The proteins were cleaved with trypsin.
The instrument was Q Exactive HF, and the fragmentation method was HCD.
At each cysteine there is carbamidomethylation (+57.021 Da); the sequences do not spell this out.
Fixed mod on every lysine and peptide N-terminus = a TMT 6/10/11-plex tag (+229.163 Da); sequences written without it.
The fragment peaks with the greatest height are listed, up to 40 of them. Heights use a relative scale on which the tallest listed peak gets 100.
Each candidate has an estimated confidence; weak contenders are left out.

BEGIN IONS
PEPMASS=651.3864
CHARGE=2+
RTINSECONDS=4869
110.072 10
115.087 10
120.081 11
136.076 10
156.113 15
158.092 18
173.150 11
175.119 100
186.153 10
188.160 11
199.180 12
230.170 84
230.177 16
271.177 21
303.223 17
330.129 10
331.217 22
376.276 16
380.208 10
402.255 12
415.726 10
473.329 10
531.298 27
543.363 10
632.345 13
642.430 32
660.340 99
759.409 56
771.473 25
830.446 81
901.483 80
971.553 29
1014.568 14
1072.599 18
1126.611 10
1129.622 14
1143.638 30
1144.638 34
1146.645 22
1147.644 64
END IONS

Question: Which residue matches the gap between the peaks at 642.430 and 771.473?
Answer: gap=129.043; residue=glutamate (E); residue mass=129.043

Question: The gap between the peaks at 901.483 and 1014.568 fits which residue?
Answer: The separation is 113.085, consistent with leucine or isoleucine (L/I) at residue mass 113.084.

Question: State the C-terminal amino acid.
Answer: The residue is arginine (R).

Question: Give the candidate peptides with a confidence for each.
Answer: TAEEVAALIR
Confidence in the match: secure

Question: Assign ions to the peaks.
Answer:
* 175.12 = y1
* 660.34 = b4
* 230.17 = cleaved tag
* 830.45 = b6
* 901.48 = b7
* 759.41 = b5
* 642.43 = y6
* 971.55 = y9
* 531.30 = b3
* 771.47 = y7
* 331.22 = b1
* 271.18 = y2-NH3
* 158.09 = y1-NH3
* 303.22 = a1
* 1014.57 = b8
* 632.35 = a4
* 402.26 = b2
* 543.36 = y5
* 330.13 = internal AEE

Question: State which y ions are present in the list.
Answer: y1, y5, y6, y7 and y9.

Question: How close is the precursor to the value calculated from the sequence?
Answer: The calculated m/z comes out at 651.3850, for an error of +2.2 ppm.

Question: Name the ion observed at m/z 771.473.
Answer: Assignment for m/z 771.473: y7, i.e. the last 7 residues (EVAALIR), charge 1+.

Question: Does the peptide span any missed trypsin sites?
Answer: There are none.